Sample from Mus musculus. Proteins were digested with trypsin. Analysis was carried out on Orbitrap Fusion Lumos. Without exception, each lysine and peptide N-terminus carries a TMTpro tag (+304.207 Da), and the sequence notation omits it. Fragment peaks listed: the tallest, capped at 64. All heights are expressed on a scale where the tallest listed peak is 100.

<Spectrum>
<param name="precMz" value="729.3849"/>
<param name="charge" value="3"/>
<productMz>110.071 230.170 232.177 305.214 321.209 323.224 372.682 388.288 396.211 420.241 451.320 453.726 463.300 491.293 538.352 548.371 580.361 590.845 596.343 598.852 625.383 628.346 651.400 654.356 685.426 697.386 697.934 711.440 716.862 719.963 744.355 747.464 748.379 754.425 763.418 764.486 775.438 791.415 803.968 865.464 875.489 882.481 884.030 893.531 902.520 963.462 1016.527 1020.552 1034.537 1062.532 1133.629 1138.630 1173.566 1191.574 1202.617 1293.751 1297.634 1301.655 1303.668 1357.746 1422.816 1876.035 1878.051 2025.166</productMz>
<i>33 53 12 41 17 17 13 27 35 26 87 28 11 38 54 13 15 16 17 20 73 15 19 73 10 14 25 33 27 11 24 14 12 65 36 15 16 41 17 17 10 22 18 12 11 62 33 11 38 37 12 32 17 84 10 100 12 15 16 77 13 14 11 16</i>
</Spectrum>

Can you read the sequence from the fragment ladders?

The precursor sits at m/z 729.3849 with charge 3+, so the neutral mass is 2185.133 Da.

y-ion series, C-terminus onward, starting at 19.018 (water plus a proton):
y1 451.320: +432.302 = K(+304.21)
y2 538.352: +87.032 = S
y3 625.383: +87.031 = S
y4 754.425: +129.042 = E
y5 882.481: +128.056 = Q
Beyond the last y ion, up to the whole peptide (MH+): 1303.66 = a stretch that the mass alone does not identify

b ladder (N-terminus first), start = proton (1.007):
b1 491.293: +490.286 = W with the terminal +304.21
b2 654.356: +163.063 = Y
b3 791.415: +137.059 = H
b5 963.462: +172.047 = a gap consistent with D + G
b6 1062.532: +99.070 = V
b7 1191.574: +129.042 = E

Across the two ladders, b 1191.574 to the complement of y 882.481: 113.09 = L/I

Combined: WYH<gap 172.047>VELQESSK. These steps give only the mass of each gap. Leu and Ile weigh the same, so both are written L.

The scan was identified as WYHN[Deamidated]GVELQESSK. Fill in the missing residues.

N[Deamidated]G accounts for the 172.047 gap (calc. 172.048).
The peptide's calculated mass is 2185.130 Da.

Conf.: 99%
Fragment matches: 110.071 -> immonium H, 305.214 -> intact tag, 396.211 -> b3 2+, 451.320 -> y1, 453.726 -> b4 2+, 463.300 -> a1, 491.293 -> b1, 538.352 -> y2, 625.383 -> y3, 654.356 -> b2, 716.862 -> b9 2+, 754.425 -> y4, 763.418 -> a3, 791.415 -> b3, 865.464 -> y5-NH3, 882.481 -> y5, 963.462 -> b5, 1034.537 -> a6, 1062.532 -> b6, 1173.566 -> b7-H2O, 1191.574 -> b7